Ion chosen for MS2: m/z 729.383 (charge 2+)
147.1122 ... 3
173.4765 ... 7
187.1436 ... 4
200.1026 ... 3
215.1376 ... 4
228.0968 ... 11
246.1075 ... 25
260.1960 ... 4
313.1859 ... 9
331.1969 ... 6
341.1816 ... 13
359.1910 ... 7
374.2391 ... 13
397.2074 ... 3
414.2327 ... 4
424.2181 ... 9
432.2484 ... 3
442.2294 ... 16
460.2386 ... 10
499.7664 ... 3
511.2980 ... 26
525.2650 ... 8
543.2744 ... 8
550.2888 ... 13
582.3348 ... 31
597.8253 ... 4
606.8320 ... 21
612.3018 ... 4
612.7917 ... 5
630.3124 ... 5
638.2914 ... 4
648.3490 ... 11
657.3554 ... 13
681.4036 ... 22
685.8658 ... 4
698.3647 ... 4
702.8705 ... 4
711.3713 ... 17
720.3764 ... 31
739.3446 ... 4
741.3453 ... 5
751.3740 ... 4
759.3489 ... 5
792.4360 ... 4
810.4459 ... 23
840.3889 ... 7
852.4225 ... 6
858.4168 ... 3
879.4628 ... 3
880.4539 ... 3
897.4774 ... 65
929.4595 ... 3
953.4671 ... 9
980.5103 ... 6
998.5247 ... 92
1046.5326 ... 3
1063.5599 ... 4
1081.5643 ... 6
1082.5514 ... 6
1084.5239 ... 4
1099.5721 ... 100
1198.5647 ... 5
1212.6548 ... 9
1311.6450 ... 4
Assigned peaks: 147.1122 = y1 +K; 260.1960 = y2 +L; 374.2391 = y3 +N; 511.2980 = y4 +H; 582.3348 = y5 +A; 681.4036 = y6 +V; 810.4459 = y7 +E; 897.4774 = y8 +S; 998.5247 = y9 +T; 499.7664 = y9++; 1099.5721 = y10 +T; 550.2888 = y10++; 1212.6548 = y11 +L; 606.8320 = y11++; 657.3554 = y12++ +T; 685.8658 = y13++ +G; 246.1075 = b3 +SGT; 359.1910 = b4 +L; 460.2386 = b5 +T; 1084.5239 = b11; 1198.5647 = b12 +N; 1311.6450 = b13 +L; 792.4360 = y7-H2O; 879.4628 = y8-H2O; 880.4539 = y8-NH3; 980.5103 = y9-H2O; 1081.5643 = y10-H2O; 1082.5514 = y10-NH3; 597.8253 = y11-H2O++; 648.3490 = y12-H2O++; 228.0968 = b3-H2O; 341.1816 = b4-H2O; 442.2294 = b5-H2O; 543.2744 = b6-H2O; 630.3124 = b7-H2O; 759.3489 = b8-H2O; 858.4168 = b9-H2O; 929.4595 = b10-H2O; 331.1969 = a4; 720.3764 = parent-H2O++; 187.1436 = int(TL-CO); 215.1376 = int(TL)
Proposed sequence: SGTLTTSEVAHNLK (99%)
Formula: C61H104N18O23
Matched intensity: 83%
Bonds covered: 13 of 13
Taxon: Schizosaccharomyces japonicus
Precursor neutral mass: 1456.751 Da

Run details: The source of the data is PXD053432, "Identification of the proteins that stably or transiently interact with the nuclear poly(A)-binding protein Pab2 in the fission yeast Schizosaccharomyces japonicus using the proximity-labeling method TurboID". Sample origin: Schizosaccharomyces japonicus. Conditions of this sample: material: vegetative cells; genotype: parental strain (untagged); treatment: no bait (parental control); extract: streptavidin enrichment of biotinylated proteins. Proteins were digested with trypsin. Fragmentation: HCD; instrument: Orbitrap Fusion.